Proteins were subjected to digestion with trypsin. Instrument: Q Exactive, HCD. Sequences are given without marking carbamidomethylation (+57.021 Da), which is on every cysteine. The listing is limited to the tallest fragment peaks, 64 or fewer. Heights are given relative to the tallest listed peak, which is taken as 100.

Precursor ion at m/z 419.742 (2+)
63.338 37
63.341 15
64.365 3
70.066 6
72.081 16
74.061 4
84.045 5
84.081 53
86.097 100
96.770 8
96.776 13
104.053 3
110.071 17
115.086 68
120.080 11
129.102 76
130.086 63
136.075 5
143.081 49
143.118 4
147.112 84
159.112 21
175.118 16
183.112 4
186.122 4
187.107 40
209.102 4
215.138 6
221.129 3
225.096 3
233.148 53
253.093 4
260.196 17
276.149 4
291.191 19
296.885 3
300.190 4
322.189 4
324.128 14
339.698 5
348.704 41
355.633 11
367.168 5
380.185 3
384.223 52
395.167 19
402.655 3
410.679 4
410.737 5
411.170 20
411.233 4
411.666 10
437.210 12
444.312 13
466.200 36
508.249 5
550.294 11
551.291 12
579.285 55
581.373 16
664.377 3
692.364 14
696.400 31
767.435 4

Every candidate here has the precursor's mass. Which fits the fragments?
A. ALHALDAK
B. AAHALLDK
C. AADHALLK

It's C: AADHALLK.

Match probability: 0.99
Identified fragments:
147.112 y1
260.196 y2
444.312 y4
581.373 y5
291.191 y5++
696.400 y6
348.704 y6++
767.435 y7
384.223 y7++
143.081 b2
395.167 b4
466.200 b5
579.285 b6
692.364 b7
129.102 y1-H2O
130.086 y1-NH3
339.698 y6-H2O++
115.086 a2
367.168 a4
551.291 a6
664.377 a7
410.737 precursor-H2O++
209.102 int HA
225.096 int DH-CO
253.093 int DH
324.128 int ADH
437.210 int DHAL
84.081 imm(K-NH3)
86.097 imm(L/I)
110.071 imm(H)